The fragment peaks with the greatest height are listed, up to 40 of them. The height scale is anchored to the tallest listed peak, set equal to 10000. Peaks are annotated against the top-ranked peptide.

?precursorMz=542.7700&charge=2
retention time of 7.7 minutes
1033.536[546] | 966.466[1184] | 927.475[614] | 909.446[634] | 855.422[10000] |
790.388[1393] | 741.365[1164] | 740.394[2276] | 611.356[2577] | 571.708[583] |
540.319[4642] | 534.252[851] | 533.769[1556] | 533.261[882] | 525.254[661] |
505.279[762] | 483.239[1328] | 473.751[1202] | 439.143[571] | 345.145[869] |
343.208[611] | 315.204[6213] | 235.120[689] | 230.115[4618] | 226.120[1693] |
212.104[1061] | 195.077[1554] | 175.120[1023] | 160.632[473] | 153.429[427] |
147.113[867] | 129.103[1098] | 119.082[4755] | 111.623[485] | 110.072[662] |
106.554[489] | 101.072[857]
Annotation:
y(1) 147.113
y(3) 315.204
y(5) 540.319
y(6) 611.356
y(7) 740.394
y(8) 855.422
b(2) 230.115
b(3) 345.145
y(1)-18 129.103
y(9)-17 966.466
y(9)-18^2+ 483.239
b(2)-18 212.104
precursor-18^2+ 533.769
precursor-17^2+ 534.252
int(PQ) 226.120
imm Q 101.072
Peptide: TQDEAPQPAK (confident)
Mass error: +5.3 ppm
Share of listed intensity explained: 67%
Bonds covered: 6 of 9
Observed mass: 1083.525 Da

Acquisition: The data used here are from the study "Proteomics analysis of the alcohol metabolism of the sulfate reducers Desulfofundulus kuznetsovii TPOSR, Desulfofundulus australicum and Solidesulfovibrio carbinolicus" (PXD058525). Experimental condition: material: cells; genotype: wild type; treatment: electron donor: methanol; dose: 20 mM; medium: sulfate basal medium with cobalt and vitamin B12; time: mid-exponential phase. The enzyme used for digestion was trypsin. The peptide ions were fragmented by HCD; the mass spectrometer was Orbitrap Exploris 480.